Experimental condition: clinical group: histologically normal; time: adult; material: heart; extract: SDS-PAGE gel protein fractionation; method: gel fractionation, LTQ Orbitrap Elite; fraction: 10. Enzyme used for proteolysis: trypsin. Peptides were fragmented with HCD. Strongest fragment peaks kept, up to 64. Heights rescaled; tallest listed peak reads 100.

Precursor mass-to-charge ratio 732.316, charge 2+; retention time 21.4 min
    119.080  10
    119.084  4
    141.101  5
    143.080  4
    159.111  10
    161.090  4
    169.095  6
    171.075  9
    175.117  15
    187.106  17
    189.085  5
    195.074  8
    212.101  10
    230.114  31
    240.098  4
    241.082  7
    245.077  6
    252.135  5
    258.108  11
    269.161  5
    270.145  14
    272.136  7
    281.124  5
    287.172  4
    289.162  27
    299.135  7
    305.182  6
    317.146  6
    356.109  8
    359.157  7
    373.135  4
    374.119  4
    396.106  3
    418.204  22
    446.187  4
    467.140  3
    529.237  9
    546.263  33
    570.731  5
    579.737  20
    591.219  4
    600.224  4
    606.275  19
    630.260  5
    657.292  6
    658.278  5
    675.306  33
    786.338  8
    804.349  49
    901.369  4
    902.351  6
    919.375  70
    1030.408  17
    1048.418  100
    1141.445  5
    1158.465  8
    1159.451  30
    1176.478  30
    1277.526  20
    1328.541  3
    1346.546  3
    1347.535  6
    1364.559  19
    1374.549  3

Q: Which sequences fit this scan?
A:
#1 VSTQEDEEQENR - 99%

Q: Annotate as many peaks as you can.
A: 175.117 y1, 289.162 y2, 418.204 y3, 546.263 y4, 675.306 y5, 804.349 y6, 919.375 y7, 1048.418 y8, 1176.478 y9, 1277.526 y10, 1364.559 y11, 187.106 b2, 272.136 y2-17, 529.237 y4-17, 657.292 y5-18, 658.278 y5-17, 786.338 y6-18, 901.369 y7-18, 902.351 y7-17, 1030.408 y8-18, 1159.451 y9-17, 579.737 y9-18(2+), 630.260 y10-18(2+), 1346.546 y11-18, 1347.535 y11-17, 169.095 b2-18, 270.145 b3-18, 159.111 a2, 161.090 int. ST-28, 171.075 int. ST-18, 189.085 int. ST, 212.101 int. TQ-18, 230.114 int. TQ, 240.098 int. QE-18, 245.077 int. ED, 258.108 int. QE, 299.135 int. STQ-18, 317.146 int. STQ, 356.109 int. EDE-18, 359.157 int. TQE, 373.135 int. QED, 374.119 int. EDE, 446.187 int. STQE

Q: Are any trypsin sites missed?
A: None present.

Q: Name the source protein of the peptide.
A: Myomesin-2 (MYOM2, P54296), residues 75 to 86.

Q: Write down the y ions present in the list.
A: y1, y2, y3, y4, y5, y6, y7, y8, y9, y10 and y11.

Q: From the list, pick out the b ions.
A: b2.